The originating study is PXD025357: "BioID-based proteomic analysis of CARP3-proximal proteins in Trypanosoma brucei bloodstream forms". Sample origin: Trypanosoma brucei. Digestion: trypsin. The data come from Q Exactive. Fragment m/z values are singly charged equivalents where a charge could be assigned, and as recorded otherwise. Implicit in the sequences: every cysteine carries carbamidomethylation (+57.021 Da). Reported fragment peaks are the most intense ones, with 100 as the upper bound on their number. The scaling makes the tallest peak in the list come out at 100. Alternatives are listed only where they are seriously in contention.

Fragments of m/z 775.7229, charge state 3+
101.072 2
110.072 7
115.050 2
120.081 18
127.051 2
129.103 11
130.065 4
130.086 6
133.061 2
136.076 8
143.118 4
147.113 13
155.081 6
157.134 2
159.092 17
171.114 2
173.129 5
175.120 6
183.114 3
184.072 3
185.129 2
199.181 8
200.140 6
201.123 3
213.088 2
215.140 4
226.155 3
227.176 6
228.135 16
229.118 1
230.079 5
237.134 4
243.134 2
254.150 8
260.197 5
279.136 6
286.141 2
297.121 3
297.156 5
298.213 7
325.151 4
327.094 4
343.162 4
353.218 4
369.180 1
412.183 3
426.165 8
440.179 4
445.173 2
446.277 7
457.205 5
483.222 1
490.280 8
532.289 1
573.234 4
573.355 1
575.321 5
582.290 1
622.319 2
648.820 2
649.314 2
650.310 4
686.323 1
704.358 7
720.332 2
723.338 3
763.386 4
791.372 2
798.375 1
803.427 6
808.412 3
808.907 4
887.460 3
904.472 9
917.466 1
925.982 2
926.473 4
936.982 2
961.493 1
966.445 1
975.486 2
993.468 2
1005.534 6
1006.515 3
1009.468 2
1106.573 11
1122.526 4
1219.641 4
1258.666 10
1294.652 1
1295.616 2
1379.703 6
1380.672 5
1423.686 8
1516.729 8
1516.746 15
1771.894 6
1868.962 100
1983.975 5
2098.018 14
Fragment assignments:
110.072  imm H
115.050  b(2)
129.103  y(1)-H2O
130.086  y(1)-NH3
143.118  internal GI-CO
147.113  y(1)
155.081  internal PG
159.092  imm W
171.114  internal GI
173.129  internal TV-CO
183.114  internal TV-H2O
200.140  a(3)
201.123  internal TV
213.088  internal DP
215.140  internal LT
228.135  b(3)
229.118  internal VE
230.079  internal ND
237.134  internal VH
254.150  internal PGV
260.197  y(2)
325.151  b(4)-NH3
343.162  internal IND
353.218  internal PGVV
369.180  internal DPGV
440.179  b(5)-NH3
445.173  internal EEW
446.277  y(3)
457.205  b(5)
490.280  internal PGVVH
575.321  y(4)
650.310  internal PGVVHC
704.358  y(5)
803.427  y(6)
808.412  y(13)++
808.907  y(13)++ 13C
887.460  y(7)-NH3
904.472  y(7)
925.982  y(16)-H2O++
926.473  y(16)-NH3++
1005.534  y(8)
1106.573  y(9)
1219.641  y(10)
1379.703  y(11)
1516.746  y(12)
1771.894  y(15)
1868.962  y(16)
1983.975  y(17)
2098.018  y(18)
Proposed peptide: GGINDPGVVHCLTTTVEEWIK
Match confidence: 0.99
PTMs: only the fixed ones
Formula: C102H161N27O33S
Calculated monoisotopic mass: 2324.1471 Da
Protein: Dynein heavy chain, putative (Tb03.27F10.490, Q57WX6)
Taxon: Trypanosoma brucei
Residues whose order the peaks leave open: G7-V8